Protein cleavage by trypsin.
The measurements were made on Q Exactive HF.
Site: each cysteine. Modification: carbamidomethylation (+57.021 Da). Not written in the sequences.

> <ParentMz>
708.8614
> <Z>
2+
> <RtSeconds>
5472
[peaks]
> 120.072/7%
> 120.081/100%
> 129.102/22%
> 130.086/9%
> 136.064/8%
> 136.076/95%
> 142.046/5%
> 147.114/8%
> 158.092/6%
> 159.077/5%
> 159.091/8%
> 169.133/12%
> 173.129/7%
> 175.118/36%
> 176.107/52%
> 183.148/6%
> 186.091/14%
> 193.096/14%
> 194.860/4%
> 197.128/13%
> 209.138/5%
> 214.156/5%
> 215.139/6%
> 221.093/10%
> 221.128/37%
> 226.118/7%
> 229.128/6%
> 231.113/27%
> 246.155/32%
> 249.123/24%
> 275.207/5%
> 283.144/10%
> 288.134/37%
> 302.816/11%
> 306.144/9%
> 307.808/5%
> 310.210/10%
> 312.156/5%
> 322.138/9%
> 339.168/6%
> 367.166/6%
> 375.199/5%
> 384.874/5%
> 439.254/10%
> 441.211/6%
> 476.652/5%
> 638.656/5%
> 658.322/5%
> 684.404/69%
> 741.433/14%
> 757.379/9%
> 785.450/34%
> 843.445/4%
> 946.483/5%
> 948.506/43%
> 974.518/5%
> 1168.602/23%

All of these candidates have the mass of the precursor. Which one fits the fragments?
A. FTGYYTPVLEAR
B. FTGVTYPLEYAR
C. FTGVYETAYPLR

A; FTGYYTPVLEAR.

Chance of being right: 0.99
Peak labels: y1 = 175.12; y2 = 246.16; y3 = 375.20; y6 = 684.40; y7 = 785.45; y8 = 948.51; y10 = 1168.60; b2 = 249.12; b3 = 306.14; y1-17 = 158.09; y2-17 = 229.13; b2-18 = 231.11; b3-18 = 288.13; a2 = 221.13; internal TG = 159.08; internal PV-28 = 169.13; internal GY-28 = 193.10; internal PV = 197.13; internal GY = 221.09; internal PVL = 310.21; internal TGY = 322.14; internal PVLE = 439.25; immonium F = 120.08; immonium Y = 136.08